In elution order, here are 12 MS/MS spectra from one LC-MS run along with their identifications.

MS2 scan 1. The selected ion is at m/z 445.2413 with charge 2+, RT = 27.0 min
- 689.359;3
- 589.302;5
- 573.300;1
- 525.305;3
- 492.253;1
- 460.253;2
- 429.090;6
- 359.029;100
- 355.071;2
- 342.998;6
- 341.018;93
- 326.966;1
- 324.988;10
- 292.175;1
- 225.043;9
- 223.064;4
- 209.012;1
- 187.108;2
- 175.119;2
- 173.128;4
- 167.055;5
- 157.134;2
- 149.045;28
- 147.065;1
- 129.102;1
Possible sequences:
  SLTQTPSR (0.90)
Peak annotations:
ion	m/z
y1	175.119
y4	460.253
y6	689.359
a2	173.128

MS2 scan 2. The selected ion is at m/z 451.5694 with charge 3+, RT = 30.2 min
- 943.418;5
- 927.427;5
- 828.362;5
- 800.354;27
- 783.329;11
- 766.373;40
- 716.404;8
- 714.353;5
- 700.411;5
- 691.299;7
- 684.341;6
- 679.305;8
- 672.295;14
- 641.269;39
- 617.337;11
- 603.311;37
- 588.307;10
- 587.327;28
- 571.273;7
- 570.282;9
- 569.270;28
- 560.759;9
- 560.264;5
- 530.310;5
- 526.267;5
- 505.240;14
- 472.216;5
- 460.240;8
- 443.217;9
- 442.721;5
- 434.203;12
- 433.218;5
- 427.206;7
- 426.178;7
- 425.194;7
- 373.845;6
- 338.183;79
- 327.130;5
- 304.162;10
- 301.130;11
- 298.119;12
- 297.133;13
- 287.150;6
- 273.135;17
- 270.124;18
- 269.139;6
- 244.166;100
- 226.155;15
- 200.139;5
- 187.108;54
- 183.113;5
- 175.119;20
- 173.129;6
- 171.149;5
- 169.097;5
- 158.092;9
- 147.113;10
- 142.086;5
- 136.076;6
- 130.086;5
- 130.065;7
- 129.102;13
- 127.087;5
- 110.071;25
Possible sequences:
  VVQVVHSDDAQR (0.90)
Peak annotations:
ion	m/z
y1	175.119
y6	691.299
y7	828.362
y8	927.427
y1-NH3	158.092
y4-NH3	472.216
y9-NH3 2+	505.240
y10-NH3 2+	569.270
a2	171.149
immonium H	110.071

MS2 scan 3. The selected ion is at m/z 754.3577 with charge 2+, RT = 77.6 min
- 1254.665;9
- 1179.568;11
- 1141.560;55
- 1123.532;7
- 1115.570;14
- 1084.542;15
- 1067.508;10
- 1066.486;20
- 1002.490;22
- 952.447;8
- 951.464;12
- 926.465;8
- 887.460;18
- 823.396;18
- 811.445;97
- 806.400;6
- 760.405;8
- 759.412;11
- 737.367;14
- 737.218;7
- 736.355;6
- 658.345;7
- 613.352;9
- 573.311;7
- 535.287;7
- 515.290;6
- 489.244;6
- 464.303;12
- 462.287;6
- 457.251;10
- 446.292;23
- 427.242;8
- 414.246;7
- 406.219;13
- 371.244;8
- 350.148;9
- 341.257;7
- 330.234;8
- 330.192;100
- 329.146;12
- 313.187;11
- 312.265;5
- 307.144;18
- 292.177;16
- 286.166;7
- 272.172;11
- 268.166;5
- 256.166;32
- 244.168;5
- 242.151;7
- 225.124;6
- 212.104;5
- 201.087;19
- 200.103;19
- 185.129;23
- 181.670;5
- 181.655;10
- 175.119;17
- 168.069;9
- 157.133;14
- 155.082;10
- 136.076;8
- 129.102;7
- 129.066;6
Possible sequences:
  GAAELDGATATDM(+15.99)LR (0.90)
Peak annotations:
ion	m/z
y1	175.119
y7	823.396
y9	951.464
y10	1066.486
y11	1179.568
b2	129.066
b3	200.103
b4	329.146
y9-CH4SO	887.460
y10-CH4SO	1002.490
y11-CH4SO	1115.570

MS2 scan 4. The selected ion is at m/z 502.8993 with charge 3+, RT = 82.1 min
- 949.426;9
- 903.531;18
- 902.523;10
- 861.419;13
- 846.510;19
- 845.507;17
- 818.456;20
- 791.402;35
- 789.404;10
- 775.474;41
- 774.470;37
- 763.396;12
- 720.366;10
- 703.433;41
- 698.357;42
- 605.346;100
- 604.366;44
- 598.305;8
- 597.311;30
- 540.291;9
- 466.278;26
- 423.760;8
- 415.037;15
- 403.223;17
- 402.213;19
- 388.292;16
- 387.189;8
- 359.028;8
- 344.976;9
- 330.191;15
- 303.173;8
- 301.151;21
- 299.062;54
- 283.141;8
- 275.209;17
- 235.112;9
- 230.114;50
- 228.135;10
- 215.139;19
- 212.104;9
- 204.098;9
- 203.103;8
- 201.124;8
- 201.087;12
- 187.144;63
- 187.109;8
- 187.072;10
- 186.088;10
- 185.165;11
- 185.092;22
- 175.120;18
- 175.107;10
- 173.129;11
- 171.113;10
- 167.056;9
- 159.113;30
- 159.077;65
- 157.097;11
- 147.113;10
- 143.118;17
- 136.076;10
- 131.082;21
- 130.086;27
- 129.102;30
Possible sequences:
  TTVDDNYTGHVER (0.90)
Peak annotations:
ion	m/z
y1	175.120
y3	403.223
y4	540.291
y5	597.311
y6	698.357
y7	861.419
b2	203.103
b2-H2O	185.092
a2	175.107
immonium Y	136.076
Looks chimeric with: TGAAVTDIKK (2+, m/z 502.29): y1 147.113, b2 159.077, b3 230.114, y2 275.209, b4 301.151, y3 388.292, y5 604.366, y6 703.433, y7 774.470, y8 845.507

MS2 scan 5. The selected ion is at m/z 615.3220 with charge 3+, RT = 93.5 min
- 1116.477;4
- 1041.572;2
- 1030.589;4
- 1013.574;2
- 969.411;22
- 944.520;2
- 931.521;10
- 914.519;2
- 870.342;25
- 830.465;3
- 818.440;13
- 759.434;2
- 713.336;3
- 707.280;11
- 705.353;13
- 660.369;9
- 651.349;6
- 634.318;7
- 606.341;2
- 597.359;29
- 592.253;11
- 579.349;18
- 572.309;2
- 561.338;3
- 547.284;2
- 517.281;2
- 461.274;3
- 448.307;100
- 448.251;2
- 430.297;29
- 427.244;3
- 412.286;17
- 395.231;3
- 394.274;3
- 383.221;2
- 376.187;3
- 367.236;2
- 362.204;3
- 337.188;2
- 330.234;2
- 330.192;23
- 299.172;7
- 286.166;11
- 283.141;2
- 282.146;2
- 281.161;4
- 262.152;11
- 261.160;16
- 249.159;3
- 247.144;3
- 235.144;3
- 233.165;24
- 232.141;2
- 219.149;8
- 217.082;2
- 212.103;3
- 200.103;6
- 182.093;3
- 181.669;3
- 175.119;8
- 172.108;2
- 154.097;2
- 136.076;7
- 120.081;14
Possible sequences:
  FVEVAADAPNAVAQVSAGK (0.90)
Peak annotations:
ion	m/z
y4	362.204
y5	461.274
y7	660.369
y8	759.434
y10	944.520
y11	1041.572
b2	247.144
b3	376.187
y6-NH3	572.309
y6-H2O 2+	286.166
a2	219.149
immonium F	120.081
Looks chimeric with: LFVYDC(+57.02)AADR (2+, m/z 615.29): y1 175.119, b2 261.160, y5 592.253, y6 707.280, y7 870.342, y8 969.411, y9 1116.477

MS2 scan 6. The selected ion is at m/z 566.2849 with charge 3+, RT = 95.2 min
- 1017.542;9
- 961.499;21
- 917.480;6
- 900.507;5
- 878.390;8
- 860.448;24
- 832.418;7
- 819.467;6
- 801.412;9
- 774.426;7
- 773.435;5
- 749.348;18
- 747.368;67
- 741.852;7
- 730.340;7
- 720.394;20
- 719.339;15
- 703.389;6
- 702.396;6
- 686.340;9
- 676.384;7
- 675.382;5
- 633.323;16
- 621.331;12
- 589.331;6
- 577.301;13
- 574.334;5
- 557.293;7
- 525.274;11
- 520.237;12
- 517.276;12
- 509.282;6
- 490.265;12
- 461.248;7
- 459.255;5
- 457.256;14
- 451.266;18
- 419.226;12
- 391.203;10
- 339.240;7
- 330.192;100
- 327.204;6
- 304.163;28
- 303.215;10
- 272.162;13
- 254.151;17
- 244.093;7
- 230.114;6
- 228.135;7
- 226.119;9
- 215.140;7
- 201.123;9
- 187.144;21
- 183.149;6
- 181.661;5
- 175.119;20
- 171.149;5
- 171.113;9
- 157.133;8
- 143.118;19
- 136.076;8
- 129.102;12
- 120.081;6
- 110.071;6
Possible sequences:
  KSELYVVEGDSAGGSAK (0.90)
Peak annotations:
ion	m/z
y5	419.226
y6	490.265
y7	577.301
y9	749.348
y10	878.390
b5	621.331
b6	720.394
b7	819.467
y1-H2O	129.102
y2-NH3	201.123
b6-H2O	702.396
immonium Y	136.076

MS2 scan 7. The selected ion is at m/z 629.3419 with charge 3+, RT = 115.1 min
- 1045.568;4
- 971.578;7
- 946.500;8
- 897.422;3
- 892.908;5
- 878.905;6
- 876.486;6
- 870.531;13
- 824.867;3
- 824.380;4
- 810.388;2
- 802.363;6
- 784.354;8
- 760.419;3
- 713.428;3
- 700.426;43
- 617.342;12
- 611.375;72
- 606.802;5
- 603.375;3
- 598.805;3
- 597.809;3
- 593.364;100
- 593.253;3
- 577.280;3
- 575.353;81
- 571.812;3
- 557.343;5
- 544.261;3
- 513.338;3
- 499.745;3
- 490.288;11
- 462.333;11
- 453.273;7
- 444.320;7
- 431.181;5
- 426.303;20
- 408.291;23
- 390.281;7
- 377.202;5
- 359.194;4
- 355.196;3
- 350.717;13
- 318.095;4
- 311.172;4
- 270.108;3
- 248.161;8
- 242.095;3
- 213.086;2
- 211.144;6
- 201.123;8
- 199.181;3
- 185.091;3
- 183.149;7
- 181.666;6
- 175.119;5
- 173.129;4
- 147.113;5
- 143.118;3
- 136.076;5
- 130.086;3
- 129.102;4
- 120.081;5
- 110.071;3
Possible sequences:
  LSDDLGGGSLTGLPIIETK (0.99)
Peak annotations:
ion	m/z
y1	147.113
y2	248.161
y3	377.202
y4	490.288
y5	603.375
y6	700.426
y6 2+	350.717
y8	870.531
y9	971.578
b2	201.123
b4	431.181
b5	544.261
b9	802.363
y1-H2O	129.102
y1-NH3	130.086
y3-H2O	359.194
b9-H2O	784.354
a2	173.129
internal-SDD	318.095
internal-PIIE	453.273

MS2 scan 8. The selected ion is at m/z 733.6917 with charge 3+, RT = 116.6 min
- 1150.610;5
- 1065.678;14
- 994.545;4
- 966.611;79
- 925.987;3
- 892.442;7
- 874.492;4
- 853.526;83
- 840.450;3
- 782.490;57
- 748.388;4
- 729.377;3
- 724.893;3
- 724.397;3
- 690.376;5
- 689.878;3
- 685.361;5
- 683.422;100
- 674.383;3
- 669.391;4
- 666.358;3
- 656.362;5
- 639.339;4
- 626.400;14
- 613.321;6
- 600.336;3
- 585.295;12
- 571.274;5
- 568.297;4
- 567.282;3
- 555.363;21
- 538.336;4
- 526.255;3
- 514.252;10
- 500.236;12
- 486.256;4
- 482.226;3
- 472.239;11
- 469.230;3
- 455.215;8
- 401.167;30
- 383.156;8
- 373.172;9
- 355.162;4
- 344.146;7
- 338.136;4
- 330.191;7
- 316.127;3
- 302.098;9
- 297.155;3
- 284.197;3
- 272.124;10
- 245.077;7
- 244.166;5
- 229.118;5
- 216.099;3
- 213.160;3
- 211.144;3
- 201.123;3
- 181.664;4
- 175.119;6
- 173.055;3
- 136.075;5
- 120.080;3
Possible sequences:
  NTVFVFNAGEEVYELQDPK (0.90)
Peak annotations:
ion	m/z
y2	244.166
y5	600.336
y6	729.377
y7	892.442
b2	216.099
b3-H2O	297.155
immonium F	120.080
immonium Y	136.075
Looks chimeric with: VGDEVLAVGAPLGLR (2+, m/z 733.42): y1 175.119, b3 272.124, b4 401.167, b5 500.236, y5 555.363, b6 613.321, y6 626.400, y7 683.422, y8 782.490, b9 840.450, y9 853.526, y10 966.611, y11 1065.678

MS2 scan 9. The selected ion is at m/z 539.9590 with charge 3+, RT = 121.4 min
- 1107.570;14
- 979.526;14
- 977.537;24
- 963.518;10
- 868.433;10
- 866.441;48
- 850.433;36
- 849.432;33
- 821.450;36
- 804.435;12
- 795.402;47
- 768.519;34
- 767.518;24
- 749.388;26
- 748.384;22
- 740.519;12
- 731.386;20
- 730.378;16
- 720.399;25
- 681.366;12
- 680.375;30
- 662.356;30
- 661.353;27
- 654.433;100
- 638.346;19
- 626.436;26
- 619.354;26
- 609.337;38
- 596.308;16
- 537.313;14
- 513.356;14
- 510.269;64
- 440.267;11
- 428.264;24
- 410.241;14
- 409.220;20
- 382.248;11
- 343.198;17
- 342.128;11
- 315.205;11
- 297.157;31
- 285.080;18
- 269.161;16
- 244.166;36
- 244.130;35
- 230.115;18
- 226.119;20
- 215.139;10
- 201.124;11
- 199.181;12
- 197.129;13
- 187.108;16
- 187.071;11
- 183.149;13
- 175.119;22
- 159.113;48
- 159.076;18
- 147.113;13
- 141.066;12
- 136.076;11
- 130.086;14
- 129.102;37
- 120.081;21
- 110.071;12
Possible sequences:
  SVGVPAGAIADAVTSFR (0.99)
Peak annotations:
ion	m/z
y1	175.119
y3	409.220
y4	510.269
y5	609.337
y6	680.375
y7	795.402
y8	866.441
y9	979.526
y13 2+	638.346
b2	187.108
b3	244.130
b4	343.198
b3-H2O	226.119
a2	159.113
a4	315.205
internal-PAGA	297.157
internal-PAGAI	410.241
immonium F	120.081
Looks chimeric with: RASIIILTSGTTGTPK (3+, m/z 539.32): y1 147.113, y2 244.166, b4 428.264, b6 654.433, y7 661.353, y8 748.384, b7 767.518, y9 849.432

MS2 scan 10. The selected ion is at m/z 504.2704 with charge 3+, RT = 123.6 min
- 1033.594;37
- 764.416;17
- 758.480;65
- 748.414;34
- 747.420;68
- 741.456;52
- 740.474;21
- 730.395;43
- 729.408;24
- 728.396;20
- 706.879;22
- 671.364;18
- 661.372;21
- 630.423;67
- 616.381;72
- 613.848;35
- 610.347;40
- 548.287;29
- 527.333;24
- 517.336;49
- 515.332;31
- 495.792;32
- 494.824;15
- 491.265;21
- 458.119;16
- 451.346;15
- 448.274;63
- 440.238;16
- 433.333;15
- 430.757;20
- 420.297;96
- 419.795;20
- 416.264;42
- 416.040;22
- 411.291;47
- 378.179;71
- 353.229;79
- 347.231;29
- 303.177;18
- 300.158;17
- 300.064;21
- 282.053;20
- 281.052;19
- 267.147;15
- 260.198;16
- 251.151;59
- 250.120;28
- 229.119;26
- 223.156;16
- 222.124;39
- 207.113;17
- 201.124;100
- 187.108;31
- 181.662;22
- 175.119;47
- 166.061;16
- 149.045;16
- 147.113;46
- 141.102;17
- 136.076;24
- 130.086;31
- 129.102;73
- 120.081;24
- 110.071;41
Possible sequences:
  DLAYTTVMTVLQR (0.99)
Peak annotations:
ion	m/z
y1	175.119
y2	303.177
y3	416.264
y4	515.332
y5	616.381
y6	747.420
b2	229.119
b3	300.158
y6-H2O	729.408
y6-NH3	730.395
a2	201.124
immonium Y	136.076
Looks chimeric with: LHQLGLSLK (2+, m/z 504.81): y1 147.113, b2 251.151, y2 260.198, y3 347.231, y5 517.336, y6 630.423, y7 758.480

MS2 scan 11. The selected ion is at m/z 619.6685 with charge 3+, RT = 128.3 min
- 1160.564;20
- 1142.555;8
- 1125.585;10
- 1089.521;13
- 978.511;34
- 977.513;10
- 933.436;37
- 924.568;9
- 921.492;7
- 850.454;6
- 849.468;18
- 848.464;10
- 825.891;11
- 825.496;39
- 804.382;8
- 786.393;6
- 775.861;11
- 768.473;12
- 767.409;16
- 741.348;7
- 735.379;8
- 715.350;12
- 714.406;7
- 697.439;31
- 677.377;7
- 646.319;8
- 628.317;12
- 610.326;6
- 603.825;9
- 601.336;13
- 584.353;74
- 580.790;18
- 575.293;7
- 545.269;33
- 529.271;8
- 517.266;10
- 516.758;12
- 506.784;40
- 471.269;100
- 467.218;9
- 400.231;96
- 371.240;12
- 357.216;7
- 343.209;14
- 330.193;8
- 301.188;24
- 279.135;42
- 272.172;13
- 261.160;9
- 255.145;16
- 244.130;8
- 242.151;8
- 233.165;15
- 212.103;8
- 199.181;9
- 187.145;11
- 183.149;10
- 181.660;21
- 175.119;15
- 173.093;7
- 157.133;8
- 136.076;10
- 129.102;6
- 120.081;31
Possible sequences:
  TAALM(+15.99)AASAEVGALLAGAPR (0.99)
Peak annotations:
ion	m/z
y1	175.119
y2	272.172
y3	343.209
y4	400.231
y5	471.269
y6	584.353
y7	697.439
y8	768.473
y9	825.496
y10	924.568
y15 2+	677.377
b2	173.093
b3	244.130
b4	357.216
b6	575.293
b7	646.319
b10	933.436
b12	1089.521
b13	1160.564
y2-NH3	255.145
b7-H2O	628.317
b8-H2O	715.350
b13-H2O	1142.555
internal-GAL	242.151

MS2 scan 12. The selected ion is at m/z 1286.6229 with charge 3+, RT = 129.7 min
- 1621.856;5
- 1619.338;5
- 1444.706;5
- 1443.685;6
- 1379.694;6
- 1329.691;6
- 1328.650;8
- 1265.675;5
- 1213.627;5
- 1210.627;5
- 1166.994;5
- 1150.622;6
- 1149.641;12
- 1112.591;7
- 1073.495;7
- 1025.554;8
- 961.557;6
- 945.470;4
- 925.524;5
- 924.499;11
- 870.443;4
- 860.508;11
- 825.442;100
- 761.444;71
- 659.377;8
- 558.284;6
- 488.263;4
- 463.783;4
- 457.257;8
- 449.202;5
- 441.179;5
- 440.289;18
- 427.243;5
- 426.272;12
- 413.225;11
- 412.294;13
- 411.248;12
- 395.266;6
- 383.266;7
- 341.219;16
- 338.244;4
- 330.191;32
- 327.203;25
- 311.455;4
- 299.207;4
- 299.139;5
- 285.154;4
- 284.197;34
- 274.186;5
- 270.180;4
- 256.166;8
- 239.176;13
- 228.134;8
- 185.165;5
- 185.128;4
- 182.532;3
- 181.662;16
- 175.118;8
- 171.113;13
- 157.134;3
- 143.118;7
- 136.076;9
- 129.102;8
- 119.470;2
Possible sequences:
  VAIVGVGNC(+57.02)ASSLVQGVEYYYNADDTSTVPGLM(+15.99)HVR (0.90)
Peak annotations:
ion	m/z
y1	175.118
y2	274.186
y3	411.248
y4	558.284
y7	825.442
y7 2+	413.225
y8	924.499
y9	1025.554
y10	1112.591
y11	1213.627
y12	1328.650
y13	1443.685
b2	171.113
b3	284.197
b4	383.266
b5	440.289
b9	870.443
y7-CH4SO	761.444
y8-CH4SO	860.508
y9-CH4SO	961.557
y11-CH4SO	1149.641
y13-CH4SO	1379.694
b13-H2O	1210.627
a2	143.118
a5	412.294
internal-AI-CO	157.134
internal-AI	185.128
internal-VQ	228.134
internal-VGV	256.166
internal-IVG	270.180
internal-VQG	285.154
internal-LVQ	341.219
internal-YYN	441.179
internal-GVEY	449.202
immonium Y	136.076

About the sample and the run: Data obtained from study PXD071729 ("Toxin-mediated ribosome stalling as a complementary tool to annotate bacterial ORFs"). Derived from Mycobacterium tuberculosis H37Rv. The study uses induction of the ribosome-stalling toxin VapC4 in Mycobacterium tuberculosis to find newly synthesized proteins and help annotate open reading frames. A vapC4 expression plasmid was induced (or not) with anhydrotetracycline in a parental strain and a vapBC4 deletion strain, and nascent proteins were labelled and enriched. Cultures induced with anhydrotetracycline 36 h, labelled with azidohomoalanine 12 h; newly synthesized proteins captured on alkyne click-chemistry resin, on-column trypsin digestion; label-free LC-MS/MS on Orbitrap Eclipse. Proteins were cut into peptides with trypsin. MS used: Orbitrap Eclipse.